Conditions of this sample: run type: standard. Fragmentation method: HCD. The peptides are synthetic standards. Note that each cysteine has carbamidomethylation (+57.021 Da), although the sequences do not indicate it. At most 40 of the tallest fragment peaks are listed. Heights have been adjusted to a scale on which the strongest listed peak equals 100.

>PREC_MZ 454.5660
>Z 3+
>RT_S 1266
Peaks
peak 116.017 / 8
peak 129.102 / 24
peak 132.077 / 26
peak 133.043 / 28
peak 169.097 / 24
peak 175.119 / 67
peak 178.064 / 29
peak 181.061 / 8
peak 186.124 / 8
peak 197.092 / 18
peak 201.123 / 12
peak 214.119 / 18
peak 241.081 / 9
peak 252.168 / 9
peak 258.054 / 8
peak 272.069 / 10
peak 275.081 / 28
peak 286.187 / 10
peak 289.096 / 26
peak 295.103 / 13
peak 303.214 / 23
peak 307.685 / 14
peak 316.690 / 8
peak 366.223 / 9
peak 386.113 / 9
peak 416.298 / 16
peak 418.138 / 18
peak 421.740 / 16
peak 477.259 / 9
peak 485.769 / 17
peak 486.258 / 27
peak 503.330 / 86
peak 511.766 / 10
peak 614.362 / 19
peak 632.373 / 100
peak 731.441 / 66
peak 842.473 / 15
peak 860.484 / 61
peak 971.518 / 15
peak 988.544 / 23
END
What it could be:
1. VNCQEVESLKR, 0.99
Modifications: only the fixed ones
Formula: C55H96N18O20S
Calculated monoisotopic mass: 1360.6769 Da
Backbone bonds with an ion: 9 of 10
Precursor neutral mass: 1360.676 Da
Residues the ladder does not order: V1-N2
Peak labels: immonium C(cam) = 133.043, y1 = 175.119, a2 = 186.124, b2-NH3 = 197.092, int(SL) = 201.123, b2 = 214.119, y4 2+ = 252.168, int(NC) = 275.081, y2-NH3 = 286.187, int(CQ) = 289.096, y2 = 303.214, y5-H2O 2+ = 307.685, y5 2+ = 316.690, y6 2+ = 366.223, y3 = 416.298, int(CQE) = 418.138, y7-H2O 2+ = 421.740, y8-H2O 2+ = 485.769, y8-NH3 2+ = 486.258, y4 = 503.330, y5-H2O = 614.362, y5 = 632.373, y6 = 731.441, y7-H2O = 842.473, y7 = 860.484, y8-NH3 = 971.518, y8 = 988.544